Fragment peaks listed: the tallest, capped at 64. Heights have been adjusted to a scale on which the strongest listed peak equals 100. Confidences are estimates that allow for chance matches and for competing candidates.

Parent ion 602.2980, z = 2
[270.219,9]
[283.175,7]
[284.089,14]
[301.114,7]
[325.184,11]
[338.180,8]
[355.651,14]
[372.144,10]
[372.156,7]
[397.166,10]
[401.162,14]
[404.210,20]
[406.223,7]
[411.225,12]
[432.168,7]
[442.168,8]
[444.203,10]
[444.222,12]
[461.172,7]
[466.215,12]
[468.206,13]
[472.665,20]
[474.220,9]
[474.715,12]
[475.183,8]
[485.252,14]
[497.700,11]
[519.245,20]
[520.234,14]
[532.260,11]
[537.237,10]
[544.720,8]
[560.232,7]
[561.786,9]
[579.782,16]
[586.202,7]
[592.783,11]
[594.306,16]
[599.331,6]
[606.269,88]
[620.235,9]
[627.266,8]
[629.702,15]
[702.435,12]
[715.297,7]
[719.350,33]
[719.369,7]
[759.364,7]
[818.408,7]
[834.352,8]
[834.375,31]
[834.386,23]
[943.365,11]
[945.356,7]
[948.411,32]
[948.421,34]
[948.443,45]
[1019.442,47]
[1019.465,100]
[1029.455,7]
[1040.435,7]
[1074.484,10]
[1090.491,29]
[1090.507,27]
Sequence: IAANDLSDGAEK
Match probability: 0.99
Close rivals: none close
Calculated mass: 1202.5779 Da | Intensity explained: 38% | Bonds covered: 8 of 11 | Protein: Succinate--CoA ligase [ADP-forming] subunit beta (sucC, Q9AB94) | Position in protein: 379-390 | Protein's organism: Caulobacter vibrioides | Neutral mass: 1202.581 Da | Cleavage: one end was not made by the enzyme
Fragment annotation:
404.210  y4
519.245  y5
606.269  y6
719.350  y7
834.386  y8
948.421  y9
474.715  y9²⁺
1019.465  y10
1090.507  y11
537.237  y11-NH3²⁺
468.206  b5-NH3
1040.435  b11-NH3
301.114  int AND

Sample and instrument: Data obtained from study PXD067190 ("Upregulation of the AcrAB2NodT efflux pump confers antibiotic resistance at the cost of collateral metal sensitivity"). The material is from Caulobacter vibrioides. Exponential cultures treated 1 h with 190 µM CuSO4, fixed in paraformaldehyde, lysed by cell disruption with SDS; FASP digestion; nanoElute C18 nano-LC on timsTOF Pro with PASEF acquisition. Conditions of this sample: material: whole cells (total protein fraction). Digestion of the proteins employed trypsin. Tandem mass spectra were obtained on timsTOF Pro.